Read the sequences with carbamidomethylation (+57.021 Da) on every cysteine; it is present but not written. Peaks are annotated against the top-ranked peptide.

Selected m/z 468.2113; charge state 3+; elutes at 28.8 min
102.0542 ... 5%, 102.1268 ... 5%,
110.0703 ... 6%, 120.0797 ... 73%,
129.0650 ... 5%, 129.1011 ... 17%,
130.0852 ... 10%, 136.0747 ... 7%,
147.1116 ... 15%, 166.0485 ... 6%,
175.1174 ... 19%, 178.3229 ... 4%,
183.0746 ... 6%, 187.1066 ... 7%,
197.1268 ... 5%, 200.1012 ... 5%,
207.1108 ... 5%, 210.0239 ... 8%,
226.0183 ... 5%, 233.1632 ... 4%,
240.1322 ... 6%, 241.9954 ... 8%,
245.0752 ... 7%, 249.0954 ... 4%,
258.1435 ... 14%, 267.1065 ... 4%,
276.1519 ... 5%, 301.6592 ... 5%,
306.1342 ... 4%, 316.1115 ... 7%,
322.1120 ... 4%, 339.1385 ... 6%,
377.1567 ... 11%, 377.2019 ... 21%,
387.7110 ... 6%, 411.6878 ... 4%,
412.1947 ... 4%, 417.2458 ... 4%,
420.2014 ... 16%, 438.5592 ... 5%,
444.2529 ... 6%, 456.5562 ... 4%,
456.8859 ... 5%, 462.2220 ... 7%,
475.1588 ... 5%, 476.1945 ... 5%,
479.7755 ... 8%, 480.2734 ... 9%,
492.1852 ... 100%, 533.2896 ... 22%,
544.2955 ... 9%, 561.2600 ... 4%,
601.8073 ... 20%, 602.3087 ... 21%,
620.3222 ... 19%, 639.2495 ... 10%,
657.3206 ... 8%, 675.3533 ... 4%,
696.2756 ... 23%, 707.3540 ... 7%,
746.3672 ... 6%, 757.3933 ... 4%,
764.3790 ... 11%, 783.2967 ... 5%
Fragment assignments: 492.19 = b(4); 120.08 = F immonium; 696.28 = b(6); 533.29 = y(5); 602.31 = y(6)-H2O; 377.20 = y(3); 620.32 = y(6); 129.10 = y(1)-H2O; 147.11 = y(1); 258.14 = y(2)-H2O; 377.16 = b(3); 764.38 = y(8); 130.09 = y(1)-NH3; 639.25 = b(5); 707.35 = y(7); 746.37 = y(8)-H2O; 783.30 = b(7); 276.15 = y(2); 102.05 = E immonium; 301.66 = y(6)-H2O++; 475.16 = b(4)-NH3
Peptide call: RGM(diox)DFGSSGVTEK - 85%
Theoretical neutral mass: 1401.6194 Da; Precursor mass error: -5.2 ppm; Cleavages seen: 9 of 12; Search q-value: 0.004; Precursor neutral mass: 1401.612 Da; Order taken from the database: R1-M3, G9-V10

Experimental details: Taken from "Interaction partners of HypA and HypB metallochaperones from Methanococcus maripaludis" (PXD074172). The sample was taken from Methanococcus maripaludis. Peptides were generated by digestion with trypsin. These spectra were measured on Orbitrap Fusion Lumos.